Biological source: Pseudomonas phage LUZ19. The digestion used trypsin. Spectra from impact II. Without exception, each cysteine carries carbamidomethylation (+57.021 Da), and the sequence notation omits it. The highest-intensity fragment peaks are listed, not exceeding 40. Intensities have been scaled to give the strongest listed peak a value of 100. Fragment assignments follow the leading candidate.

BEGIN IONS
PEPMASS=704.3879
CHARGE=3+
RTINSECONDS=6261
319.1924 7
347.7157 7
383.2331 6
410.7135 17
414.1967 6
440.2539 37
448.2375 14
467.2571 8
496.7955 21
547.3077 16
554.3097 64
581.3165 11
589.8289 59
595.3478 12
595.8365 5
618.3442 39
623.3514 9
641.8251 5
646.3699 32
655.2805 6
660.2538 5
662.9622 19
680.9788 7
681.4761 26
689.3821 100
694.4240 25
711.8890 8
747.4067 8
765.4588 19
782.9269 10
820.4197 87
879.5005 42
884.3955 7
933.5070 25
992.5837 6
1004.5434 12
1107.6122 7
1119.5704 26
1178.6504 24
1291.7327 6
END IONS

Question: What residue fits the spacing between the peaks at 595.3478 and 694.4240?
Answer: The residue matching the gap of 99.0762 is valine (V), residue mass 99.0684.

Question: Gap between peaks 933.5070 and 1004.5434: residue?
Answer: Spacing 71.0364 -> alanine (A), residue mass 71.0371.

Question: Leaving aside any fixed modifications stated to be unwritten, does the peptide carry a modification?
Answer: No, there is none to report.

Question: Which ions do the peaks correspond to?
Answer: {"689.3821": "y(7)", "820.4197": "y(8)", "554.3097": "b(10)++", "589.8289": "b(11)++", "879.5005": "b(8)", "618.3442": "y(6)", "440.2539": "b(8)++", "646.3699": "b(12)++", "1119.5704": "y(11)", "933.5070": "y(9)", "694.4240": "b(6)", "1178.6504": "b(11)", "496.7955": "b(9)++", "765.4588": "b(7)", "410.7135": "y(8)++", "547.3077": "y(5)", "448.2375": "y(4)", "595.3478": "b(5)", "1004.5434": "y(10)", "581.3165": "b(11)-NH3++", "782.9269": "b(15)++", "747.4067": "b(14)++", "467.2571": "y(9)++", "711.8890": "b(13)++", "319.1924": "y(3)", "1107.6122": "b(10)", "347.7157": "b(6)++", "414.1967": "int. ANLD", "992.5837": "b(9)", "1291.7327": "b(12)", "383.2331": "b(7)++"}

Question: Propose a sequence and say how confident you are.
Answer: VRPELVANLDALMAAVETAK - 99%